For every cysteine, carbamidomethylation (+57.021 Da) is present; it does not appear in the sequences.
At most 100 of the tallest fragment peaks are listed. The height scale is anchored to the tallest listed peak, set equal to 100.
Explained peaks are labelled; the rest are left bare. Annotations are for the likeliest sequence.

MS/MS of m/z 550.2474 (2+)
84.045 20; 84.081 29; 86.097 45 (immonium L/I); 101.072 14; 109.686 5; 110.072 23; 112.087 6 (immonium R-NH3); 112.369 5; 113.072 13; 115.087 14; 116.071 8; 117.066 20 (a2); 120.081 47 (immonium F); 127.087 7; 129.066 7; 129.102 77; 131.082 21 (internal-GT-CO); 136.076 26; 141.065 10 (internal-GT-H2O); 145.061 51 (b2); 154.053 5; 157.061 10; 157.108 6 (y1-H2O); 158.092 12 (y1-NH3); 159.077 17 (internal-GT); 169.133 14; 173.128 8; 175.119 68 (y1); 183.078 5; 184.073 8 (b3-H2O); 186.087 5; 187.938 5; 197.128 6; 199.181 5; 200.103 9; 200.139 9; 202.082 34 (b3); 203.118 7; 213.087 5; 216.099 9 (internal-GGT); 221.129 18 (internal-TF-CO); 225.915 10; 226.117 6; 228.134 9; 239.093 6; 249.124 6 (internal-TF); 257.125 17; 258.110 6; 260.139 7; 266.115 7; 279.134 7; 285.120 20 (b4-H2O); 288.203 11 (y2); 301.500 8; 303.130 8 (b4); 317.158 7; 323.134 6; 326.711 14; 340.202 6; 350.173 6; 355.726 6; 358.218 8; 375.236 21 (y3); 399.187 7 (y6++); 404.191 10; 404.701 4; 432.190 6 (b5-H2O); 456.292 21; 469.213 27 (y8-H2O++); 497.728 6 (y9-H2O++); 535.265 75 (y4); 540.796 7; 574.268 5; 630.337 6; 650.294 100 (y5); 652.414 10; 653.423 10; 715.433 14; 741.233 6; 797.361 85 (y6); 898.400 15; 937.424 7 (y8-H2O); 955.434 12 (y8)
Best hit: SGGTFDCSLR, almost certain, 99%
Modifications: only the fixed ones
Molecular formula: C44H70N14O17S
Theoretical neutral mass: 1098.4764 Da
Mass error: +3.5 ppm
Share of listed intensity explained: 57%
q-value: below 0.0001
Protein: DUF2550 domain-containing protein (OGH68_25090, A0ABY6IFC4)
Location: 32-41
Precursor neutral mass: 1098.480 Da
Residues the ladder does not order: S1-G2

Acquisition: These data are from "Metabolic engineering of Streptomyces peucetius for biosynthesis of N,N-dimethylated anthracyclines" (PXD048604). The biological material was derived from Streptomyces peucetius subsp. caesius. Protease used: trypsin. The fragmentation method was HCD, and the measurements were made on Q Exactive HF.